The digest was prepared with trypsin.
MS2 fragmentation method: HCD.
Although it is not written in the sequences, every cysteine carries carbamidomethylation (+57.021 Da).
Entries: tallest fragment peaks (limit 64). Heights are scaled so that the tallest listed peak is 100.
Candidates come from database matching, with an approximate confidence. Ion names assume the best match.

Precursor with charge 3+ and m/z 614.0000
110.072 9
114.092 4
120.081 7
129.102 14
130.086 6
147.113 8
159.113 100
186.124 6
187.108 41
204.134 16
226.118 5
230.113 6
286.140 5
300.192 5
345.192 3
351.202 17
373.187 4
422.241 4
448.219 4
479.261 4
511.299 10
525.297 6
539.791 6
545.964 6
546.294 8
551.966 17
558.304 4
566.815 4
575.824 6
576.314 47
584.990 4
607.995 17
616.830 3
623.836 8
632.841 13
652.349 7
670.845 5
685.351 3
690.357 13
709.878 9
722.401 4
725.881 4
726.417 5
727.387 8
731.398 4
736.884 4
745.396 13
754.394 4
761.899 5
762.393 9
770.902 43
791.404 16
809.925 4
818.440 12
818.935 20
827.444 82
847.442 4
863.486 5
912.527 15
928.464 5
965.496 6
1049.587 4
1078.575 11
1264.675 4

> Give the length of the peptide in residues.
17 amino acid residues.

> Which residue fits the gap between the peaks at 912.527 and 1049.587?
A gap of 137.060 fits histidine (H), residue mass 137.059.

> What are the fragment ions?
y1 +K	147.113
y2 +G	204.134
y3 +F	351.202
y4 +A	422.241
y5 +G	479.261
y6 +P	576.314
y7 +N	690.357
y8 +T	791.404
y9 +H	928.464
y12++ +RQQ	670.845
y13++ +I	727.387
y14++ +S	770.902
y15++ +L	827.444
y15+++	551.966
y16+++ +V	584.990
b2 +SV	187.108
b3 +L	300.192
b8	912.527
b9 +H	1049.587
b9++	525.297
b10++ +T	575.824
b11 +N	1264.675
b11++	632.841
b13++ +PG	709.878
b14++ +A	745.396
b15++ +F	818.935
b16++ +G	847.442
y1-H2O	129.102
y1-NH3	130.086
y2-H2O	186.124
y14-H2O++	761.899
y14-NH3++	762.393
y15-H2O++	818.440
b10-H2O++	566.815
b11-H2O++	623.836
b14-NH3++	736.884
b15-H2O++	809.925
a2	159.113
parent-H2O+++	607.995
internal PGA	226.118
internal PGAF	373.187
immonium H	110.072
immonium F	120.081

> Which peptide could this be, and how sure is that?
SVLSIRQQHTNPGAFGK - 99%